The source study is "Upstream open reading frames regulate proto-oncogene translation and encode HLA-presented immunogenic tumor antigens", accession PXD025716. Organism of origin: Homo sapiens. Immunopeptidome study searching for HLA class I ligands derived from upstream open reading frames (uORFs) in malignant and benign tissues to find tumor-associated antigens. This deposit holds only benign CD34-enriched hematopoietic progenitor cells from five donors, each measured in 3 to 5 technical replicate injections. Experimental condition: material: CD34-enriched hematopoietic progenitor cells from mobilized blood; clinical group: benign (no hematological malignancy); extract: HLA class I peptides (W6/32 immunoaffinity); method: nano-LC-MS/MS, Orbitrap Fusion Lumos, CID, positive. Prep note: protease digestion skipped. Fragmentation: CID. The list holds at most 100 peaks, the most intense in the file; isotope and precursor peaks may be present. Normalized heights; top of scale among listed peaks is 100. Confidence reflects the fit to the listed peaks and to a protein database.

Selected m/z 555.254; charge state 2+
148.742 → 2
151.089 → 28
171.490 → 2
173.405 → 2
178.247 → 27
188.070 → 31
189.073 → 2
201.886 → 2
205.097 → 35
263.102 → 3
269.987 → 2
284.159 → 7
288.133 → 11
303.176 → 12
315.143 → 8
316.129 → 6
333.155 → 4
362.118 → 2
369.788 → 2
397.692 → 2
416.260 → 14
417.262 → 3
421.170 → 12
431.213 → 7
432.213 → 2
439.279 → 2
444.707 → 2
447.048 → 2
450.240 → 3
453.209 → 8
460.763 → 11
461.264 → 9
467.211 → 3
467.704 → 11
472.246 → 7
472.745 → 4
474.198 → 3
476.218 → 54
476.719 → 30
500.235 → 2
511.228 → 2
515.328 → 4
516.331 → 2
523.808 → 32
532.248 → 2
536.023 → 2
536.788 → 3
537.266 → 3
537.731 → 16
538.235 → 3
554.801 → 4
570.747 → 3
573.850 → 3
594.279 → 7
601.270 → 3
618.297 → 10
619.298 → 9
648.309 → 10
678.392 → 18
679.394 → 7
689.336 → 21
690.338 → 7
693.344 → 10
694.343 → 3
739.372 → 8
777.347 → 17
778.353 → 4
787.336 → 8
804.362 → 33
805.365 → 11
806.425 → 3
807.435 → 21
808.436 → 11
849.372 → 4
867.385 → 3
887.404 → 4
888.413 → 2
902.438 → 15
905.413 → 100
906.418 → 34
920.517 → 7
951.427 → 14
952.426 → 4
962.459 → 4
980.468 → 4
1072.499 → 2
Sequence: ASFDAREQW (0.99)
PTMs: none
Calculated mass: 1108.4938 Da
Matched intensity: 55%
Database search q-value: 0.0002
From protein: Cathepsin B (CTSB, P07858)
Order not fixed by the main ion series: A1-S2
Fragment annotation: 205.097 (y1), 333.155 (y2), 618.297 (y4), 689.336 (y5), 804.362 (y6), 951.427 (y7), 476.218 (y7++), 421.170 (b4), 648.309 (b6), 777.347 (b7), 905.413 (b8), 453.209 (b8++), 315.143 (y2-H2O), 316.129 (y2-NH3), 601.270 (y4-NH3), 787.336 (y6-NH3), 467.211 (y7-H2O++), 467.704 (y7-NH3++), 288.133 (b3-H2O), 474.198 (b5-H2O), 887.404 (b8-H2O), 263.102 (internal FD), 476.719 (y7++ M+1), 619.298 (y4 M+1), 690.338 (y5 M+1), 778.353 (b7 M+1), 805.365 (y6 M+1), 888.413 (b8-H2O M+1), 906.418 (b8 M+1), 952.426 (y7 M+1)